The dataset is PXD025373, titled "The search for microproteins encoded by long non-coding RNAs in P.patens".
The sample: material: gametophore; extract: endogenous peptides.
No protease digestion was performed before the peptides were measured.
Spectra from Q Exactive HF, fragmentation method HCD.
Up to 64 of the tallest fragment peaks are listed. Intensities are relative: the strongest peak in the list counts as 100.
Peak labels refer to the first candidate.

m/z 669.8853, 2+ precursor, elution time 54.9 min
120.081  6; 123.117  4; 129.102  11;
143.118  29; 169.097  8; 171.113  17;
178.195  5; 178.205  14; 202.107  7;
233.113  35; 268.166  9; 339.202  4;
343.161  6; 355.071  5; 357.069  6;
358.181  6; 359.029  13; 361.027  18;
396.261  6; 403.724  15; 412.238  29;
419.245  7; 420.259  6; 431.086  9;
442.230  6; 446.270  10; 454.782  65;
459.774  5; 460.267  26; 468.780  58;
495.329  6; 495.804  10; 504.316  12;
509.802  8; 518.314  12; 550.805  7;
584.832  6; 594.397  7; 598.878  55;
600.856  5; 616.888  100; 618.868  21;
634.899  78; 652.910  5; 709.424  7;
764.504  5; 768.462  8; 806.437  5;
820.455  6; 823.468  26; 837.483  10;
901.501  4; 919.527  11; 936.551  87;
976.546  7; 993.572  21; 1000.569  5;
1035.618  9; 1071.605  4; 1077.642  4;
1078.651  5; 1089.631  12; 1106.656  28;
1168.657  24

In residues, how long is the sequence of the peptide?
Its length is 13 residues.

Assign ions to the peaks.
233.113: y2 +VD
901.501: y8
1000.569: y9 +V
1071.605: y10 +A
1168.657: y11 +P
584.832: y11^2
171.113: b2 +AV
268.166: b3 +P
339.202: b4 +A
764.504: b8
993.572: b10 +DN
1106.656: b11 +L
442.230: y4-H2O
420.259: b5-H2O
976.546: b10-NH3
1089.631: b11-NH3
143.118: a2
343.161: int. DNL
396.261: int. PAVK
495.329: int. PAVKV
594.397: int. PAVKVV

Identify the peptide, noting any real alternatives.
AVPAVKVVDNLVD
P(correct): 0.99

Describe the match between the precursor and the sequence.
The m/z should be 669.8850 in theory, so the error is +0.4 ppm.

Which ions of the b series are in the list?
b2, b3, b4, b8, b10 and b11.

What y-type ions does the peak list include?
y2, y8, y9, y10 and y11.

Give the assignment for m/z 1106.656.
The m/z 1106.656 peak is b11, meaning the first 11 residues (AVPAVKVVDNL), charge 1+.